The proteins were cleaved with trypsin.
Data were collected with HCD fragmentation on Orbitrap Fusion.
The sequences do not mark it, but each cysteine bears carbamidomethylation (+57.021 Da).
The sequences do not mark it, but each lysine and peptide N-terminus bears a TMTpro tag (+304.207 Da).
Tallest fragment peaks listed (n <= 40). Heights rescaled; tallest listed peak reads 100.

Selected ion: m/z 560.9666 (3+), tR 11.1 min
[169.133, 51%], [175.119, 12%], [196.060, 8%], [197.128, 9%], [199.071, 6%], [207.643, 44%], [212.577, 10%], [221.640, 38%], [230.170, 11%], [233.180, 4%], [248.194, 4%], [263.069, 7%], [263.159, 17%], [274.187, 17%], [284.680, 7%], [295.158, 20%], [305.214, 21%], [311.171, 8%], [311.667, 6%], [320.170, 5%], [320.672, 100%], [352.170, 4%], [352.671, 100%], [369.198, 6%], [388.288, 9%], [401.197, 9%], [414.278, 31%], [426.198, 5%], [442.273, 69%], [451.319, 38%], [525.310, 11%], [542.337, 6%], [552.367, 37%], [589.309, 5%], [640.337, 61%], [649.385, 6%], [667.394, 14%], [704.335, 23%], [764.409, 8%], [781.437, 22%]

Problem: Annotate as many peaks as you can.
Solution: y1 (451.319), y2 (552.367), y3 (667.394), y4 (781.437), b1 (442.273), b1++ (221.640), b2 (589.309), b2++ (295.158), b3 (704.335), b3++ (352.671), b4++ (401.197), y3-H2O (649.385), y4-NH3 (764.409), b2-CH4SO (525.310), b3-CH4SO (640.337), a1 (414.278), internal PV-CO (169.133), internal PV (197.128), internal M(ox)D (263.069), internal PVN (311.171), internal DPVN (426.198), intact tag (305.214)

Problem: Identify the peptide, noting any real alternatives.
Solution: HM(ox)DPVNDTK (prob. 0.99)